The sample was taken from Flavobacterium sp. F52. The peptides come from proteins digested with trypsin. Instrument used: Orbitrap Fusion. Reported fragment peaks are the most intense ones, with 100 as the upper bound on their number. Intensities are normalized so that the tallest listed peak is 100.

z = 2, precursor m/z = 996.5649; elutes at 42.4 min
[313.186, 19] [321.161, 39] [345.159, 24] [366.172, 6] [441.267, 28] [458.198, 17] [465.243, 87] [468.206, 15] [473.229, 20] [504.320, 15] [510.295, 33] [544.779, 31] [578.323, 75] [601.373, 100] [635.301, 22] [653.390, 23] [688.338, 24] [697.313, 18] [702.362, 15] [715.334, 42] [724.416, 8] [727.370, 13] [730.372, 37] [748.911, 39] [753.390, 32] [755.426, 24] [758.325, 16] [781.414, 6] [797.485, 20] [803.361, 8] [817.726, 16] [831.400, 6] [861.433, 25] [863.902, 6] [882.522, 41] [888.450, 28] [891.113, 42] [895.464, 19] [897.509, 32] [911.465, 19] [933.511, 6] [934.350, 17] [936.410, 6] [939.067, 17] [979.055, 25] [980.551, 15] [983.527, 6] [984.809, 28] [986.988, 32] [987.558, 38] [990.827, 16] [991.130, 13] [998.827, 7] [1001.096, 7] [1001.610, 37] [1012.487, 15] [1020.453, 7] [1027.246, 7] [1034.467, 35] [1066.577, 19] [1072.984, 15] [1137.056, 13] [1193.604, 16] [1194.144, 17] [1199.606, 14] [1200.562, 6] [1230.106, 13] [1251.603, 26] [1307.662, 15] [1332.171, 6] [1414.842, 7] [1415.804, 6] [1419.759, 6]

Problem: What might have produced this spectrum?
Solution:
* DLHVIKDNLFPVPPLFK (confidence 0.99)

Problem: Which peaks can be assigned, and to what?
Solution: {"504.320": "y4+", "601.373": "y5+", "797.485": "y7+", "882.522": "y15++", "939.067": "y16++", "366.172": "b3+", "465.243": "b4+", "578.323": "b5+", "987.558": "prec-H2O++"}